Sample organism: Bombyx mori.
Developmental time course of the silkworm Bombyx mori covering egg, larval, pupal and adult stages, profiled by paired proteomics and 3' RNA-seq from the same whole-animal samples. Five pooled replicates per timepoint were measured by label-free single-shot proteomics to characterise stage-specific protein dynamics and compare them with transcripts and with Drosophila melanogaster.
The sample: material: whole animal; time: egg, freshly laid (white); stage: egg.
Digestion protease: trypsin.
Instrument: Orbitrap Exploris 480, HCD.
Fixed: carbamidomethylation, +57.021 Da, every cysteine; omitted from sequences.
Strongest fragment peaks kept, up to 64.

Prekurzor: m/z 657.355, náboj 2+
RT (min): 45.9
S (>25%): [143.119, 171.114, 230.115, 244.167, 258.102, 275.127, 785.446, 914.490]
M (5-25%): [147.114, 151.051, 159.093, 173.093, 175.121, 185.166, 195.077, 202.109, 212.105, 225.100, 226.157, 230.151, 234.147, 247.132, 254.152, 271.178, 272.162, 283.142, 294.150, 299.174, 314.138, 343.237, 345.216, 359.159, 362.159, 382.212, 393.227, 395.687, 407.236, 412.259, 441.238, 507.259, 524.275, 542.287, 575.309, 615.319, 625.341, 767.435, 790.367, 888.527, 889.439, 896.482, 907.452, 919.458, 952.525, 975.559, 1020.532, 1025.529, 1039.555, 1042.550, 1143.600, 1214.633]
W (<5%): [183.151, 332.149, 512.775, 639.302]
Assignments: {"147.11": "y1 +K", "244.17": "y2 +P", "345.22": "y3 +T", "575.31": "y5 +TE", "785.45": "y7 +PI", "393.23": "y7^2", "914.49": "y8 +E", "1042.55": "y9 +Q", "1143.60": "y10 +T", "1214.63": "y11 +A", "171.11": "b2 +VA", "272.16": "b3 +T", "226.16": "y2-H2O", "767.44": "y7-H2O", "896.48": "y8-H2O", "1025.53": "y9-NH3", "512.78": "y9-H2O^2", "254.15": "b3-H2O", "382.21": "b4-H2O", "143.12": "a2", "173.09": "internal AT", "212.11": "internal TQ-H2O", "230.12": "internal TQ", "314.14": "internal TET-H2O", "332.15": "internal TET", "359.16": "internal TQE", "441.24": "internal EPIT", "542.29": "internal PITET"}
Suggested sequence: VATQEPITETPK (confidence 0.99)
Modified residues: none
Elemental formula: C57H96N14O21
Theoretical neutral mass: 1312.6874 Da
Intensity explained: 56%
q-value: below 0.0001
Looks chimeric with: HHSPVYSVIM[Oxidation]K/2 at m/z 657.34, with b2 275.13, y2 294.15, b3 362.16, y3 407.24, b8 907.45, y8 952.53, b9 1020.53, y9 1039.56